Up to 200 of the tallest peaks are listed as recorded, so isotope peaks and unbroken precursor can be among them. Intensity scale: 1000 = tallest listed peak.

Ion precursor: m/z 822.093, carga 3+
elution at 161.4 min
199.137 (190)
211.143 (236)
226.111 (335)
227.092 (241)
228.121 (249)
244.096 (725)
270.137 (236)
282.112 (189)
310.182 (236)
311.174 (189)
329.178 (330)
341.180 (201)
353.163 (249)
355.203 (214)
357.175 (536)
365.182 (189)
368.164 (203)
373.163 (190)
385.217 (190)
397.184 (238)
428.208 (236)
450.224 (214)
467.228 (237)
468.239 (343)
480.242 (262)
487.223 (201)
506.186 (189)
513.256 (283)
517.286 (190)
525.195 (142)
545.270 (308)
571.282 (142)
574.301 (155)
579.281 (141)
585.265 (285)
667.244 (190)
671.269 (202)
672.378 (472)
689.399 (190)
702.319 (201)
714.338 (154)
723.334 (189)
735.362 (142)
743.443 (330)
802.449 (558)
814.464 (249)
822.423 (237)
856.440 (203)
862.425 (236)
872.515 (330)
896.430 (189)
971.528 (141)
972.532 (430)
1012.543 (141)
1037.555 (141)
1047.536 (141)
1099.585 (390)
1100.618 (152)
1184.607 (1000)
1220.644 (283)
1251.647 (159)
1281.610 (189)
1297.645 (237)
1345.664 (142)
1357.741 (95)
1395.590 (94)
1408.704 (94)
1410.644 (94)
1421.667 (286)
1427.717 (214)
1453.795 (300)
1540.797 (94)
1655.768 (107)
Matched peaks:
  244.096 b2
  329.178 a3
  341.180 int APAT
  357.175 b3
  428.208 b4
  579.281 b6-17
  743.443 y7
  814.464 y8
  972.532 y10
  1037.555 b10
  1184.607 y12
  1427.717 y14
  1540.797 y15
Match: DQIAPATLNLENPDSAAAGLDLVR
Reliability: strong
PTMs: none; Chemical formula: C105H174N30O38; Calculated monoisotopic mass: 2463.2605 Da; Explained intensity: 26%; Order not fixed by the main ion series: D1-Q2, P5-N9, E11-N12, P13-D14, S15-A16, A18-R24

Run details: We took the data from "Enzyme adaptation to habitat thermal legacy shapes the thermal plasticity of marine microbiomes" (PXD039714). enzyme=trypsin. Acquisition was done on TripleTOF 5600.